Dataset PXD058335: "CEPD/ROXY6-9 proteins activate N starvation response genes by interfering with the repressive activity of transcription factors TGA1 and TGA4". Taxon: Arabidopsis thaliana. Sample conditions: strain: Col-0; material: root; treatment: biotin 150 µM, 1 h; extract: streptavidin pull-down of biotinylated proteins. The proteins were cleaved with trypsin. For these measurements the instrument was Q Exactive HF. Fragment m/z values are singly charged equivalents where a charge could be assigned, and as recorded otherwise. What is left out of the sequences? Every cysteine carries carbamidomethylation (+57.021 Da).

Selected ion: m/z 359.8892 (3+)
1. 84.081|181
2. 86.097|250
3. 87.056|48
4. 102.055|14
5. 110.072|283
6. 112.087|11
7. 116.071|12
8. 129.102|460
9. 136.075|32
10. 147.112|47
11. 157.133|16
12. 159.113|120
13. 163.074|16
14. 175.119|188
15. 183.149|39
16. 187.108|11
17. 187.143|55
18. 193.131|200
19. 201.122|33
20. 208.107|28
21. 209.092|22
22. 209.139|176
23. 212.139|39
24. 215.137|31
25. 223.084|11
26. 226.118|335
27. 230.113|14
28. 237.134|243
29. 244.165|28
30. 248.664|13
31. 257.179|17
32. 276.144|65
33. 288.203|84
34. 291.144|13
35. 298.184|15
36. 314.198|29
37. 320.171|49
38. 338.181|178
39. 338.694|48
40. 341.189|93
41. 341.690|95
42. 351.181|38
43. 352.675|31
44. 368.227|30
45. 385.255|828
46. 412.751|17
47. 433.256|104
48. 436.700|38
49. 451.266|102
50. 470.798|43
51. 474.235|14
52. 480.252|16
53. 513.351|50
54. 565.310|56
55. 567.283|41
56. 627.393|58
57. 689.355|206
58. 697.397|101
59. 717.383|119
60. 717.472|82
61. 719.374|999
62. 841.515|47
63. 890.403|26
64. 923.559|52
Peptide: HVTINKPIR
Confidence: 99%
Formula: C48H84N16O12
Theoretical neutral mass: 1076.6455 Da
Error: +0.3 ppm
Explained intensity: 51%
Cleavages seen: 8 of 8
Observed mass: 1076.646 Da
Fragment ions:
1. 84.081|181 <Imm-K-NH3>
2. 86.097|250 <Imm-L/I>
3. 87.056|48 <Imm-N>
4. 102.055|14 <unassigned>
5. 110.072|283 <Imm-H>
6. 112.087|11 <Imm-R-NH3>
7. 116.071|12 <unassigned>
8. 129.102|460 <unassigned>
9. 136.075|32 <unassigned>
10. 147.112|47 <unassigned>
11. 157.133|16 <unassigned>
12. 159.113|120 <unassigned>
13. 163.074|16 <unassigned>
14. 175.119|188 <y1>
15. 183.149|39 <unassigned>
16. 187.108|11 <unassigned>
17. 187.143|55 <int. TI-CO>
18. 193.131|200 <y3++>
19. 201.122|33 <int. VT>
20. 208.107|28 <unassigned>
21. 209.092|22 <unassigned>
22. 209.139|176 <a2>
23. 212.139|39 <unassigned>
24. 215.137|31 <int. TI>
25. 223.084|11 <unassigned>
26. 226.118|335 <unassigned>
27. 230.113|14 <unassigned>
28. 237.134|243 <b2>
29. 244.165|28 <unassigned>
30. 248.664|13 <y4-NH3++>
31. 257.179|17 <y4++>
32. 276.144|65 <unassigned>
33. 288.203|84 <y2>
34. 291.144|13 <unassigned>
35. 298.184|15 <unassigned>
36. 314.198|29 <y5++>
37. 320.171|49 <b3-H2O>
38. 338.181|178 <b3>
39. 338.694|48 <b6-NH3++>
40. 341.189|93 <unassigned>
41. 341.690|95 <unassigned>
42. 351.181|38 <unassigned>
43. 352.675|31 <unassigned>
44. 368.227|30 <y3-NH3>
45. 385.255|828 <y3>
46. 412.751|17 <y7-NH3++>
47. 433.256|104 <b4-H2O>
48. 436.700|38 <unassigned>
49. 451.266|102 <b4>
50. 470.798|43 <y8++>
51. 474.235|14 <unassigned>
52. 480.252|16 <unassigned>
53. 513.351|50 <y4>
54. 565.310|56 <b5>
55. 567.283|41 <unassigned>
56. 627.393|58 <y5>
57. 689.355|206 <unassigned>
58. 697.397|101 <unassigned>
59. 717.383|119 <unassigned>
60. 717.472|82 <unassigned>
61. 719.374|999 <unassigned>
62. 841.515|47 <unassigned>
63. 890.403|26 <unassigned>
64. 923.559|52 <y8-NH3>